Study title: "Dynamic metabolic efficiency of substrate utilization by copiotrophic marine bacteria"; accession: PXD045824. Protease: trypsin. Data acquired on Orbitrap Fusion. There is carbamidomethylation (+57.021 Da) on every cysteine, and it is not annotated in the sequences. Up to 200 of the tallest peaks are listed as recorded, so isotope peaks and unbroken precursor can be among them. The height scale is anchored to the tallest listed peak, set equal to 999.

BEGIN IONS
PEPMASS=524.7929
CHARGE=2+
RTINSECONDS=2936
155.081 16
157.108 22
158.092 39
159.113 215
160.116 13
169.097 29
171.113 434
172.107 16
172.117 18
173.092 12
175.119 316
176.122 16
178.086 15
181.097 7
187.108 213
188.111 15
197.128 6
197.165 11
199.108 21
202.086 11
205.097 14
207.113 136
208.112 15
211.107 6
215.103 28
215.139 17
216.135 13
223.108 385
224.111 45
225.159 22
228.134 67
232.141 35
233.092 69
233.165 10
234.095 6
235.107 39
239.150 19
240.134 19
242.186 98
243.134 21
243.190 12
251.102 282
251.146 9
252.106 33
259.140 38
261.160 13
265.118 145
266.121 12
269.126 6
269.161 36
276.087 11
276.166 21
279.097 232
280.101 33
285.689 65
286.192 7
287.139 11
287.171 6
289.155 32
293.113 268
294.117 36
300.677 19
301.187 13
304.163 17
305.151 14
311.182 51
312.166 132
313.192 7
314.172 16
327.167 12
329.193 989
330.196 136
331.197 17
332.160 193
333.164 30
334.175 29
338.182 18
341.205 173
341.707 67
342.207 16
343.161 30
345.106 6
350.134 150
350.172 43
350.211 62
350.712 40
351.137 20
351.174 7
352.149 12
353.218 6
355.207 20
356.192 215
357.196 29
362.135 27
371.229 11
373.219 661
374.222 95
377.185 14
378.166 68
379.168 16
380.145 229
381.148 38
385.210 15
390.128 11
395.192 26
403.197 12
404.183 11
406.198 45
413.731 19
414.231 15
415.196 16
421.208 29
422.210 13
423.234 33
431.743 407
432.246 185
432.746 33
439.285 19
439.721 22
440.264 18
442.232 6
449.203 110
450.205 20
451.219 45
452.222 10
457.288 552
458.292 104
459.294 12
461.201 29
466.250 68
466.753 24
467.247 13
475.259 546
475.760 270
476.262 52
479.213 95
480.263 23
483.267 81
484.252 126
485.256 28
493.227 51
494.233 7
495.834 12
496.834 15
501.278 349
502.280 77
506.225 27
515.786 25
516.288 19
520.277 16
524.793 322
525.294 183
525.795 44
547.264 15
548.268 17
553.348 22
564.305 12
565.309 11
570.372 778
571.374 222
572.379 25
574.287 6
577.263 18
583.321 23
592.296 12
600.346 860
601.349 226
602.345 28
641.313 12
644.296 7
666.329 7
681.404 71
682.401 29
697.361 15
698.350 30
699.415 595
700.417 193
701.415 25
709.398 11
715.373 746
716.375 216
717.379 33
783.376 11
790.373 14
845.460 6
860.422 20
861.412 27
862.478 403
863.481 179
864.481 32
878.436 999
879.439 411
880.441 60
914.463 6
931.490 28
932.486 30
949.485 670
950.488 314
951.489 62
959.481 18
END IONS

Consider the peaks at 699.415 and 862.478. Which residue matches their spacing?
The gap equals 163.063 and corresponds to tyrosine (Y), which has a residue mass of 163.063.

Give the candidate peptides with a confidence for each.
VSYELKPGR [almost certain]

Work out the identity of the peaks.
PG internal = 155.081, y1-18 = 157.108, y1-17 = 158.092, a2 = 159.113, a2+i = 160.116, b2-18 = 169.097, y1 = 175.119, y1+i = 176.122, b2 = 187.108, b2+i = 188.111, EL-28 internal = 215.139, SY-28 internal = 223.108, SY-28 internal+i = 224.111, y2 = 232.141, SY-18 internal = 233.092, SY-18 internal+i = 234.095, LK internal = 242.186, EL internal = 243.134, LK internal+i = 243.190, SY internal = 251.102, SY internal+i = 252.106, YE-28 internal = 265.118, YE-28 internal+i = 266.121, y5(2+) = 285.689, y5(2+)+i = 286.192, YE internal = 293.113, YE internal+i = 294.117, y3-18 = 311.182, y3-17 = 312.166, y3 = 329.193, y3+i = 330.196, y3+2i = 331.197, b3-18 = 332.160, b3-18+i = 333.164, y6-18(2+) = 341.205, y6-18(2+)+i = 341.707, y6-18(2+)+2i = 342.207, b3 = 350.172, y6(2+) = 350.211, y6(2+)+i = 350.712, ELK-18 internal = 353.218, SYE-18 internal = 362.135, ELK internal = 371.229, SYE internal = 380.145, SYE internal+i = 381.148, YEL internal = 406.198, y7-17(2+) = 423.234, y7(2+) = 431.743, y7(2+)+i = 432.246, y7(2+)+2i = 432.746, y4-17 = 440.264, a4 = 451.219, a4+i = 452.222, y4 = 457.288, y4+i = 458.292, y4+2i = 459.294, b4-18 = 461.201, y8-18(2+) = 466.250, y8-18(2+)+i = 466.753, y8(2+) = 475.259, y8(2+)+i = 475.760, y8(2+)+2i = 476.262, b4 = 479.213, SYEL internal = 493.227, SYEL internal+i = 494.233, precursor-18(2+) = 515.786, precursor-18(2+)+i = 516.288, precursor(2+) = 524.793, precursor(2+)+i = 525.294, precursor(2+)+2i = 525.795, y5-17 = 553.348, a5 = 564.305, y5 = 570.372, y5+i = 571.374, y5+2i = 572.379, b5-18 = 574.287, b5 = 592.296, y6-18 = 681.404, y6-18+i = 682.401, y6 = 699.415, y6+i = 700.417, y6+2i = 701.415, y7 = 862.478, y7+i = 863.481, y7+2i = 864.481, y8-17 = 932.486
Probable co-eluting peptide: VAYDVQPTR, charge 2, m/z 524.77; its peaks: b2 = 171.113, y2 = 276.166, b3 = 334.175, y3 = 373.219, b4 = 449.203, y4 = 501.278, b5 = 548.268, y5 = 600.346, y6 = 715.373, y7 = 878.436